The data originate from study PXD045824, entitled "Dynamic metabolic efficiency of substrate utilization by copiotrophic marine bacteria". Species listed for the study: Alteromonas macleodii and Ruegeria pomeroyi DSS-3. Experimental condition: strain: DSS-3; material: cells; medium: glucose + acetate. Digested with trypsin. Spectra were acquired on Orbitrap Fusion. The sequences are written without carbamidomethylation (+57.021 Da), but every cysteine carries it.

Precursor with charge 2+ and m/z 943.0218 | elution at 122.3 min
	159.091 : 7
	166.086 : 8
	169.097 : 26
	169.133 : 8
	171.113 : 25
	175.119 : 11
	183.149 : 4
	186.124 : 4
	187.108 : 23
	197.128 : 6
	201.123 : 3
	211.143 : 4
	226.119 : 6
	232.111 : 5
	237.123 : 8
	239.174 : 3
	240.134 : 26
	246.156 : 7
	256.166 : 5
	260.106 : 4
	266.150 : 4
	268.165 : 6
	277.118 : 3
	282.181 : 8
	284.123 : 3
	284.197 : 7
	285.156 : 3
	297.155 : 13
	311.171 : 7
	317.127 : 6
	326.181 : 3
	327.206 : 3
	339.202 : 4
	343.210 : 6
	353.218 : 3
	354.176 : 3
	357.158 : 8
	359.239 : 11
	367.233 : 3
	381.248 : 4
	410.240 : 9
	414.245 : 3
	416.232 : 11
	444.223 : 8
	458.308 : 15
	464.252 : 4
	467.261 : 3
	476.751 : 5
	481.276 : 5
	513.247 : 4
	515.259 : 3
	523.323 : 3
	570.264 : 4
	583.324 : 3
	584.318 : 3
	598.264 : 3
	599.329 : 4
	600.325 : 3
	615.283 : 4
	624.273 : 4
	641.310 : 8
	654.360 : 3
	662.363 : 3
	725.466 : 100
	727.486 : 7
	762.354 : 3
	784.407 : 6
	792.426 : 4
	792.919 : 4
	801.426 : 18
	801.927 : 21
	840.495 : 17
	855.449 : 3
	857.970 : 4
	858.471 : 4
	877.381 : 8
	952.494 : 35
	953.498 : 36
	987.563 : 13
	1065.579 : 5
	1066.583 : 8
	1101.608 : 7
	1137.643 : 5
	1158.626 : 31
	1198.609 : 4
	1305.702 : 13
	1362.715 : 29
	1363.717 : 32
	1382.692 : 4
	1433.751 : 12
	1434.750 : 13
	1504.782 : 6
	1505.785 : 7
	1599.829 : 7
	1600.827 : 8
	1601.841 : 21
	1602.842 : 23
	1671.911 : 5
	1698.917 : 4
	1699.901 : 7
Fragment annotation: 171.113 (b2) | 175.119 (y1) | 240.134 (int. PAA) | 246.156 (y2) | 268.165 (int. PAV) | 282.181 (int. LPA) | 284.123 (int. DPA) | 284.197 (b3) | 297.155 (int. PAAG) | 353.218 (int. LPAA) | 359.239 (y3) | 367.233 (int. PAVV) | 381.248 (b4) | 444.223 (int. PAAGF) | 458.308 (y4) | 523.323 (b6) | 725.466 (y7) | 792.426 (y16-H2O++) | 792.919 (y16-NH3++) | 801.426 (y16++) | 801.927 (y16++ iso1) | 840.495 (y8) | 857.970 (y17++) | 858.471 (y17++ iso1) | 987.563 (y9) | 1101.608 (y10) | 1158.626 (y11) | 1305.702 (y12) | 1362.715 (y13) | 1363.717 (y13 iso1) | 1433.751 (y14) | 1434.750 (y14 iso1) | 1504.782 (y15) | 1505.785 (y15 iso1) | 1601.841 (y16) | 1602.842 (y16 iso1)
Sequence: AVLPAAGFGNFDPAVVIAR
Est. probability: 99%
Modified residues: none; Share of listed intensity explained: 56%; Cleavages seen: 15 of 18; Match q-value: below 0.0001; Protein match: Glutamate-1-semialdehyde 2,1-aminomutase (hemL, Q5LT17); Location: 16-34